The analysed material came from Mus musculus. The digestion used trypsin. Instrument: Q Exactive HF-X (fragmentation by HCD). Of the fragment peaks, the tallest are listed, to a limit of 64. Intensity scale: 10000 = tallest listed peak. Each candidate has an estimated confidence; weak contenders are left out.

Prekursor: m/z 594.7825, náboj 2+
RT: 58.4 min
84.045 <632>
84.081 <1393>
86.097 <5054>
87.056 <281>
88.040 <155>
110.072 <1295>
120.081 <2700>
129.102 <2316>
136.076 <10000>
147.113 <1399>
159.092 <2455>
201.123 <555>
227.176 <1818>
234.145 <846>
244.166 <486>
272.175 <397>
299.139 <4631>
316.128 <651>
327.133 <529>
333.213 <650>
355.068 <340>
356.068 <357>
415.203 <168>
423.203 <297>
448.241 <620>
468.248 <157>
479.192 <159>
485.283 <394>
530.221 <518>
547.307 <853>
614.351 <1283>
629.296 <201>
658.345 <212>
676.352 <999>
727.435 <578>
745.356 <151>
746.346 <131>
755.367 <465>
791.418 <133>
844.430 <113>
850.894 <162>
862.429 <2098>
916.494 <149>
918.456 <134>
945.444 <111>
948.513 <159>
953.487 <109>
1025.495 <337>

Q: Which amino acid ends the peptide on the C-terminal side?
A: It is lysine (K).

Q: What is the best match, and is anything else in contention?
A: YYWEVDVSK
ID confidence: 0.99

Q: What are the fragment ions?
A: 84.045 immonium E-H2O | 84.081 immonium K-NH3 | 88.040 immonium D | 129.102 y1-H2O | 136.076 immonium Y | 147.113 y1 | 159.092 immonium W | 234.145 y2 | 299.139 a2 | 316.128 int. WE | 327.133 b2 | 333.213 y3 | 423.203 y7-NH3^2+ | 448.241 y4 | 479.192 int. YWE | 530.221 int. WEVD | 547.307 y5 | 658.345 y6-H2O | 676.352 y6 | 862.429 y7 | 1025.495 y8

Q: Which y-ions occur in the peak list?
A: y1, y2, y3, y4, y5, y6, y7 and y8.

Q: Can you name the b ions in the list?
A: b2.

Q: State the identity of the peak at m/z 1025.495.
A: m/z 1025.495 is labelled y8, which refers to the last 8 residues (YWEVDVSK), charge 1+.